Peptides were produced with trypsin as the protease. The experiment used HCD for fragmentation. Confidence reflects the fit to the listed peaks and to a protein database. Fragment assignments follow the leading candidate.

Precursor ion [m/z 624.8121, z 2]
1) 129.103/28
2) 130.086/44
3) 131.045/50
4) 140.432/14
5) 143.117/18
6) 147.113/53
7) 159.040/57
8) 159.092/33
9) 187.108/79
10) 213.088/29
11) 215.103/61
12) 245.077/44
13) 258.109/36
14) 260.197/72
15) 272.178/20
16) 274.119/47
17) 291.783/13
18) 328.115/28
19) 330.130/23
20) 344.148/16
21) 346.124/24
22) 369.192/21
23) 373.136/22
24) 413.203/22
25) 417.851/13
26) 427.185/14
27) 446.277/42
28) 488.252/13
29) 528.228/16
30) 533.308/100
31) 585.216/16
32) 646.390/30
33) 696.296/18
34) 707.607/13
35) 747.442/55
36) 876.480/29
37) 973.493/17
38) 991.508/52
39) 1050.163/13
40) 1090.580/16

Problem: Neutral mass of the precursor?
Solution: Neutral mass: 1247.610 Da; formula: (m/z − 1.00728) × 2.

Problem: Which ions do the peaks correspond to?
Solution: y1-H2O = 129.103, y1-NH3 = 130.086, a1 = 131.045, y1 = 147.113, b1 = 159.040, immonium W = 159.092, VD-CO internal = 187.108, VD internal = 215.103, DE internal = 245.077, b2 = 258.109, y2 = 260.197, SW internal = 274.119, DET-H2O internal = 328.115, VDE internal = 344.148, DET internal = 346.124, b3 = 373.136, y3 = 446.277, TISW internal = 488.252, y4 = 533.308, b5-H2O = 585.216, y5 = 646.390, y6 = 747.442, y7 = 876.480, y8-H2O = 973.493, y8 = 991.508, y9 = 1090.580

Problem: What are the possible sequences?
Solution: (+43.01)-DVDETISWIK [0.99]